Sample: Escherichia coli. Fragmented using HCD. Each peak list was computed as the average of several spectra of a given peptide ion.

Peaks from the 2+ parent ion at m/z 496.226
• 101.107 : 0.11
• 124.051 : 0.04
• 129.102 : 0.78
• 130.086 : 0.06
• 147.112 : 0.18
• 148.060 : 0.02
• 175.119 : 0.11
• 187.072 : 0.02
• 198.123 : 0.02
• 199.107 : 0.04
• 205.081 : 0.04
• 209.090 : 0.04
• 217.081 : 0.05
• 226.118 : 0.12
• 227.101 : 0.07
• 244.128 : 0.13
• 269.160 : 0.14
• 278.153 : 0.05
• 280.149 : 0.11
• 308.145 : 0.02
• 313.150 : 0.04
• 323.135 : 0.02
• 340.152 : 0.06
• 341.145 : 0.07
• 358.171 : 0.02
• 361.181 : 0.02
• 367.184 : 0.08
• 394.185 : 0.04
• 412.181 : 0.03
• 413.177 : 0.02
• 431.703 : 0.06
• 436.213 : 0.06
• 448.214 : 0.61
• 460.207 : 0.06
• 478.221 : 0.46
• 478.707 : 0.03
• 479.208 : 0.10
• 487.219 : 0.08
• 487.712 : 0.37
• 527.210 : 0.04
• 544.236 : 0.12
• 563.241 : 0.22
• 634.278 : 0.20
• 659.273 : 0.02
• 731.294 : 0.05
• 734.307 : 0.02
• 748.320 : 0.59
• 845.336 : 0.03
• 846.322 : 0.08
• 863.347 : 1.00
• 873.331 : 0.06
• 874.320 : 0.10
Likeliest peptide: KDNADSRGE
How sure: confident, 99%
PTMs: none
Intensity explained: 59%
From protein: Hydrogenase-2 small chain (hybO, P69741)
Residues whose order the peaks leave open: none
Peaks accounted for: 863.347 = y8; 448.214 = y4; 748.320 = y7; 487.712 = precursor-NH3 2+; 563.241 = y5; 634.278 = y6; 244.128 = b2; 544.236 = b5; 226.118 = b2-H2O; 101.107 = a1; 846.322 = y8-NH3; 487.219 = precursor-H2O 2+; 341.145 = b3-NH3; 227.101 = b2-NH3; 731.294 = y7-NH3; 527.210 = b5-NH3; 394.185 = b7 2+; 205.081 = y2; 845.336 = y8-H2O; 412.181 = b4-NH3; 358.171 = b3; 187.072 = y2-H2O; 148.060 = y1; 361.181 = y3